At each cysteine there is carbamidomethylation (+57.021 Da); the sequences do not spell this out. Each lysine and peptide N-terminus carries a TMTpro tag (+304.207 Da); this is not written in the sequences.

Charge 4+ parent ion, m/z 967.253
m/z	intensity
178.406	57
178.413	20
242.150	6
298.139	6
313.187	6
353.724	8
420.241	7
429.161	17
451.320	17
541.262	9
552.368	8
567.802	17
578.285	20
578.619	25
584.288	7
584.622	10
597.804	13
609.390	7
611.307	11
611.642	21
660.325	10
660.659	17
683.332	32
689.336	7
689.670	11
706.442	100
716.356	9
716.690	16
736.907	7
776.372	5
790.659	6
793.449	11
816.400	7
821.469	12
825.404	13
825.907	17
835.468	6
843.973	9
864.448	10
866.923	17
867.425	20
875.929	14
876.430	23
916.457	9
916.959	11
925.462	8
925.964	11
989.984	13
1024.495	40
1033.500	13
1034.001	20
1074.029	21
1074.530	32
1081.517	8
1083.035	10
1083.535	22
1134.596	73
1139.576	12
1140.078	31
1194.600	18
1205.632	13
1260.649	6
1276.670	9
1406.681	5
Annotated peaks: {"y4": 706.442, "y8": 1134.596, "b16-18^2": 1024.495, "b17-17^2": 1074.530, "b18^2 13C": 1140.078, "b13^2 13C": 876.430, "b17^2 13C": 1083.535, "b17-18^2": 1074.029, "b16^2 13C": 1034.001, "b13-18^2 13C": 867.425, "b7": 1194.600, "b12^2 13C": 825.907, "b15^3 13C": 660.659, "int. PSED": 429.161, "b13-18^2": 866.923, "y8^2": 567.802, "y1": 451.320, "b13^2": 875.929, "b16^2": 1033.500, "y9": 1205.632, "b12^2": 825.404, "b15^2": 989.984, "b7^2": 597.804, "y5": 821.469, "b18^2": 1139.576, "b14^2 13C": 925.964, "b14-18^2 13C": 916.959, "b16^3 13C": 689.670, "b15^3": 660.325, "b13^3 13C": 584.622, "b17^2": 1083.035, "y10": 1276.670, "b6^2": 541.262, "b14-18^2": 916.457, "y4^2": 353.724, "y2": 552.368, "b6": 1081.517, "b14^2": 925.462, "b4": 816.400, "b16^3": 689.336, "b13^3": 584.288, "y3": 609.390, "b1": 420.241, "int. LQ": 242.150, "int. LQA": 313.187, "b9": 1406.681}
Best candidate: DHCVQHLPDGSVTVESVLLQAAAPSEDPGTK, probability 0.99
Molecular formula: C154[13C]14H271N41[15N]4O56S; Explained intensity: 74%; Backbone bonds with an ion: 20 of 30; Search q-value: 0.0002; Source protein: Integrator complex subunit 11 (INTS11, Q5TA45); Taxon: Homo sapiens; Observed mass: 3864.983 Da; Residues the ladder does not order: H2-V4, Q5-H6, P8-D9, G10-V12, L19-A21, P24-E26

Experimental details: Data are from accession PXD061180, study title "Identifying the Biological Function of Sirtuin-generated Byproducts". Sample from Homo sapiens. Sample conditions: strain: HCT116; material: cell lysate; extract: soluble fraction after 48-58 °C heat gradient; multiplexed treatments: water control, O-acetyl-ADP-ribose, ADP-ribose, nicotinamide, NAD, AMP (1 mM each). The digesting enzyme was trypsin. MS instrument: Orbitrap Fusion Lumos | fragmentation: HCD.